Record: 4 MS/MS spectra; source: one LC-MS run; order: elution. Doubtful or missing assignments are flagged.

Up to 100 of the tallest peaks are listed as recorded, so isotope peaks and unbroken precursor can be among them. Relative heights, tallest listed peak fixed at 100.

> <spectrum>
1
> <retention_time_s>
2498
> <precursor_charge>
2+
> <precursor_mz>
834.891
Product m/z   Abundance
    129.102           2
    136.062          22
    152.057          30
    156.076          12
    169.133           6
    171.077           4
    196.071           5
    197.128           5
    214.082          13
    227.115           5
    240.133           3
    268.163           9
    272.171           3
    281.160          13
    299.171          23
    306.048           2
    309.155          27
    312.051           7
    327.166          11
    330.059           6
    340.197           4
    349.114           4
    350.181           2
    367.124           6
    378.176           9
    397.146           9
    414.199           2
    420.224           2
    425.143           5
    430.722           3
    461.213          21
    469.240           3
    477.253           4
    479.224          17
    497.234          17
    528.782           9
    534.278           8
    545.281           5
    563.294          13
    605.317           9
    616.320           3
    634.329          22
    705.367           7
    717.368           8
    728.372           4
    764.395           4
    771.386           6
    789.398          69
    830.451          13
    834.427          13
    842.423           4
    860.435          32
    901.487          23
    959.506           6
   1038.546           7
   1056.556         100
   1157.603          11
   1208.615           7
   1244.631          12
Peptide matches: {"SS(ph)GLSTPVAPSAGHLAH": "65%", "S(ph)SGLSTPVAPSAGHLAH": "30%"}
Protein's organism: Mus musculus
Precursor neutral mass: 1667.767 Da
Explained peaks for the first candidate: y1 (156.076), internal-PV-CO (169.133), internal-PV (197.128), b3-H3PO4 (214.082), y2 (227.115), internal-PVA (268.163), b4-H3PO4 (327.166), y3 (340.197), a4 (397.146), b5-H3PO4 (414.199), b4 (425.143), y9++ (430.722), y4 (477.253), y11++ (528.782), y5 (534.278), internal-PSAGHL (563.294), y6 (605.317), y8-H2O (771.386), y8 (789.398), y9-H2O (842.423), y9 (860.435), y10 (959.506), y11-H2O (1038.546), y11 (1056.556), y12 (1157.603), y13 (1244.631)

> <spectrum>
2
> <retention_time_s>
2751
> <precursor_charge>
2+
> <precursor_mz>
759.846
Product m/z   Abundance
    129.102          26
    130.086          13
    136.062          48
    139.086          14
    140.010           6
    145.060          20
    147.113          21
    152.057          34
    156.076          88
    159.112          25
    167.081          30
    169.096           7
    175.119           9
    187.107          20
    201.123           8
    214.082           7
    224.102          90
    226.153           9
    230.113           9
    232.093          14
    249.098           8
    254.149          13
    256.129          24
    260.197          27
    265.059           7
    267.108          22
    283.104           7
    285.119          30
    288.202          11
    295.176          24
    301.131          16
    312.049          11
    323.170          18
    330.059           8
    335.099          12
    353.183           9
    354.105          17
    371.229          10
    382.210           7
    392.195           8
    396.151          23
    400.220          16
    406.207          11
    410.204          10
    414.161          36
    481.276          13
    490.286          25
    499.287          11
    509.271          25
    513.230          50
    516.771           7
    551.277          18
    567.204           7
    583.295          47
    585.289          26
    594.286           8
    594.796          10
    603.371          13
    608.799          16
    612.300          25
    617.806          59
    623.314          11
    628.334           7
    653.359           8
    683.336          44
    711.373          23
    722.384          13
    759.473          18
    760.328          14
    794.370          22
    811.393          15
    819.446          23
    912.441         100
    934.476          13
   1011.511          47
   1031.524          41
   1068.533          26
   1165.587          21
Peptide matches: {"SVS(ph)PGVTQAVVEEH": "99%"}
Modified residues: phosphorylation on S3
Monoisotopic mass: 1517.6763 Da
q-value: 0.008
Protein's organism: Mus musculus
Precursor neutral mass: 1517.677 Da
Termini: one end was not made by the enzyme
Explained peaks: y1 (156.076), a2 (159.112), b2-H2O (169.096), b2 (187.107), internal-VT (201.123), internal-TQ (230.113), internal-PGV (254.149), b3-H3PO4 (256.129), internal-S(ph)P (265.059), y2-H2O (267.108), y2 (285.119), b4-H3PO4 (353.183), b3 (354.105), y3-H2O (396.151), internal-VTQA (400.220), b5-H3PO4 (410.204), y3 (414.161), b6-H3PO4 (509.271), y4 (513.230), y11++ (583.295), y5-H2O (594.286), y5 (612.300), y12-H3PO4++ (617.806), y6 (683.336), y7-NH3 (794.370), y7 (811.393), y8 (912.441), y9 (1011.511), y10 (1068.533), y11 (1165.587)

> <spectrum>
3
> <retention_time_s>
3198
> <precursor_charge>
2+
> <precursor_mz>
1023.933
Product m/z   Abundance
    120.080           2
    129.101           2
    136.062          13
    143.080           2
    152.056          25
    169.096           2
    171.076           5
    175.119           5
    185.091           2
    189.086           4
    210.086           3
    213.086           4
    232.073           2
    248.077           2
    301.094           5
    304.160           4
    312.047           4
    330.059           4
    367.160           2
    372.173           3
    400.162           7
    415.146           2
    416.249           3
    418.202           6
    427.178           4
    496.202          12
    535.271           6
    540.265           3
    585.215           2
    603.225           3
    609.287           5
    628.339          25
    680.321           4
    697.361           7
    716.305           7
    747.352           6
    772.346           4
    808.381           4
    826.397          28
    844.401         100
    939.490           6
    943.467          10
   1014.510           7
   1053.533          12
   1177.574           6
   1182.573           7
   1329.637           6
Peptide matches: {"AC(cam)S(ph)VEELYAVPPDADTTK isolated at M+1": "90%"}
Modified residues: carbamidomethylation on C2 and phosphorylation on S3
Monoisotopic mass: 2044.8701 Da
Protein's organism: Mus musculus
Precursor neutral mass: 2045.851 Da (M+1 peak)
Explained peaks: y1-H2O (129.101), internal-PD-CO (185.091), internal-PD (213.086), b2 (232.073), b3-H3PO4 (301.094), internal-EEL (372.173), b4-H3PO4 (400.162), internal-PPDAD (496.202), y5 (535.271), y7 (747.352), y8-H2O (826.397), y8 (844.401), y9 (943.467), y10 (1014.510), y11 (1177.574)

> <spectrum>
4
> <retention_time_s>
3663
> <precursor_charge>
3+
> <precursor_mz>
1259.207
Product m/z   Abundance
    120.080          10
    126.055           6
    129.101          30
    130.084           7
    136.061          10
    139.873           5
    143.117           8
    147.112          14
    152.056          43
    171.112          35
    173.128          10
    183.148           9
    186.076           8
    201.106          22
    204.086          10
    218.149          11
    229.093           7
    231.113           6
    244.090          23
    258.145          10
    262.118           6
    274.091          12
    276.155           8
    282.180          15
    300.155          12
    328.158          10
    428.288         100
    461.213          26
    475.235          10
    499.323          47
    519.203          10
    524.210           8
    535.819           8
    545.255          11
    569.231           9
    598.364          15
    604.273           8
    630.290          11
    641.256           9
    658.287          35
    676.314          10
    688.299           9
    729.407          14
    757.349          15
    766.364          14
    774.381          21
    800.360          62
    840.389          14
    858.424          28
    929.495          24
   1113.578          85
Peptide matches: {"VAEFNNVT(ph)PLSEEEVTS(ph)VKDM(ox)S(ph)PSAETEAPLAK": "20%", "VAEFNNVT(ph)PLS(ph)EEEVTSVKDM(ox)S(ph)PSAETEAPLAK": "15%", "VAEFNNVTPLS(ph)EEEVTS(ph)VKDM(ox)S(ph)PSAETEAPLAK": "15%", "VAEFNNVT(ph)PLSEEEVT(ph)SVKDM(ox)S(ph)PSAETEAPLAK": "10%"}
Precursor neutral mass: 3774.599 Da
Explained peaks for the first candidate: Imm-F (120.080), y1-H2O (129.101), y1-NH3 (130.084), a2 (143.117), y1 (147.112), b2 (171.112), y2 (218.149), internal-NN (229.093), internal-FN (262.118), internal-APL (282.180), b3 (300.155), y4 (428.288), y5 (499.323), b6-NH3 (658.287), y7 (729.407), b7-NH3 (757.349), b7 (774.381), y9 (929.495), y11 (1113.578)

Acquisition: Organism: Mus musculus. The sample: strain: MMTV-PyMT tumour-derived cancer cells; material: cultured tumour epithelial cells; time: 2 days; extract: phosphopeptides (TiO2 enrichment). Peptides were produced with trypsin as the protease. Source instrument: Q Exactive.